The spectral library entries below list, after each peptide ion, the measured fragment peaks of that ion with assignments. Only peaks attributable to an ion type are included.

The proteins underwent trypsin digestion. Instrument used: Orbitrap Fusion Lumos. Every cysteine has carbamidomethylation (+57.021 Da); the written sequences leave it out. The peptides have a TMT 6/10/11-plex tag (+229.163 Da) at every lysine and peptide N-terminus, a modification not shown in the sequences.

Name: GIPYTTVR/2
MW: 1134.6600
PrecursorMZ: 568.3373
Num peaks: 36
112.0867 32 immonium R-NH3
158.0921 81 y1-NH3
173.1281 65 int TV-CO
175.1186 557 y1
201.1229 47 int TV
230.1699 314 intact tag
233.1280 88 int PY-CO
257.1604 107 y2-NH3
259.1964 85 a1
261.1230 96 int PY
274.1869 80 y2
287.1912 530 b1
344.1600 91 int PYT-H2O
358.2078 62 y3-NH3
362.1707 110 int PYT
372.2804 573 a2
375.2346 36 y3
400.2754 999 b2
459.2556 42 y4-NH3
463.2180 46 int PYTT
476.2825 56 y4
497.3282 37 b3
559.3320 144 parent-H2O++
562.2858 42 int PYTTV
632.3967 97 a4
639.3463 39 y5
660.3915 378 b4
719.3719 144 y6-NH3
733.4443 53 a5
736.3986 708 y6
743.4281 153 b5-H2O
761.4396 193 b5
834.4926 82 a6
844.4761 170 b6-H2O
849.4821 69 y7
862.4863 255 b6
Confidence in the match: 99%

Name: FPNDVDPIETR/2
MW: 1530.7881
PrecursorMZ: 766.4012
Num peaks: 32
158.0923 29 y1-NH3
175.1187 84 y1
183.1490 57 int PI-CO
211.1438 26 int PI
212.1022 16 int PN
230.1699 589 intact tag
259.1399 33 y2-NH3
276.1662 273 y2
327.1295 66 int PND
340.1863 47 int PIE
349.2434 203 a1
377.2383 275 b1
388.1819 14 y3-NH3
405.2093 17 y3
426.1979 22 int PNDV
541.2244 66 int PNDVD
588.3317 22 b3
597.3328 18 y5-H2O
598.3182 55 y5-NH3
615.3451 999 y5
703.3605 182 b4
730.3704 24 y6
802.4261 36 b5
829.4412 60 y7
900.4276 13 b6-NH3
917.4547 293 b6
1014.5070 18 b7
1041.4840 15 y9-NH3
1058.5059 33 y9
1127.5857 19 b8
1155.5605 169 y10
1256.6333 16 b9
Confidence in the match: 99%

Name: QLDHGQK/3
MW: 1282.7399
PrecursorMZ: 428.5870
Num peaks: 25
110.0711 561 immonium H
195.0873 41 int HG
225.0979 39 int DH-CO
230.1699 456 intact tag
253.0928 33 int DH
330.2335 104 a1
358.2285 387 b1
366.1765 16 int LDH
376.2754 333 y1
443.3176 47 a2
471.3126 185 b2
486.3240 26 y2-H2O
487.3075 108 y2-NH3
504.3341 157 y2
544.3291 56 y3-NH3
561.3556 466 y3
569.3124 13 b3-NH3
586.3394 999 b3
695.4031 143 a4
698.4144 28 y4
705.3876 71 b4-H2O
723.3981 161 b4
780.4194 21 b5
813.4408 14 y5
908.4780 17 b6
Confidence in the match: 99%